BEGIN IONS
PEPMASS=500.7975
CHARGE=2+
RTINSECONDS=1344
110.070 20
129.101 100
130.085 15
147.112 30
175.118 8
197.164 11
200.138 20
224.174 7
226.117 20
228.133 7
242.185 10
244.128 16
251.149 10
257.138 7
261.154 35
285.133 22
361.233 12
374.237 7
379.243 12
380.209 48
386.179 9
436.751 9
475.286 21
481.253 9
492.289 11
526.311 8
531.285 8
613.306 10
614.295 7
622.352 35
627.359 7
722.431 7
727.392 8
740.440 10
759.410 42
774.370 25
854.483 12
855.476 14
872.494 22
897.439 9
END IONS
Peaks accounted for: 147.11 y1 +K | 261.15 y2 +N | 374.24 y3 +I | 475.29 y4 +T | 622.35 y5 +F | 759.41 y6 +H | 380.21 y6^2 | 872.49 y7 +L | 436.75 y7^2 | 242.19 b2 +KL | 379.24 b3 +H | 526.31 b4 +F | 627.36 b5 +T | 740.44 b6 +I | 854.48 b7 +N | 129.10 y1-H2O | 130.09 y1-NH3 | 244.13 y2-NH3 | 855.48 y7-NH3 | 224.17 b2-H2O | 361.23 b3-H2O | 722.43 b6-H2O | 492.29 precursor-NH3^2 | 200.14 internal-IN-CO | 228.13 internal-IN | 251.15 internal-LH | 257.14 internal-HF-CO | 285.13 internal-HF | 386.18 internal-HFT | 110.07 imm H
Suggested sequence: KLHFTINK 0.99
Modified residues: none
Precursor error: -6.1 ppm
Share of listed intensity explained: 84%
Cleavages seen: 7 of 7
Protein match: Multi-ubiquitin domain-containing protein (Fjoh_3057, A5FFE8)
Location: 92-99
Taxon: Flavobacterium johnsoniae
Stretches of unproven order: none

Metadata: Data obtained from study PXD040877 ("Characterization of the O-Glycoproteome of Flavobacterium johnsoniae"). The sample was taken from Flavobacterium johnsoniae UW101. The sample: strain: UW101; material: soluble fraction; extract: SDS-PAGE gel bands, trypsin digest. Protease for the digest: trypsin. The mass spectrometer used for acquisition was Orbitrap Fusion Lumos.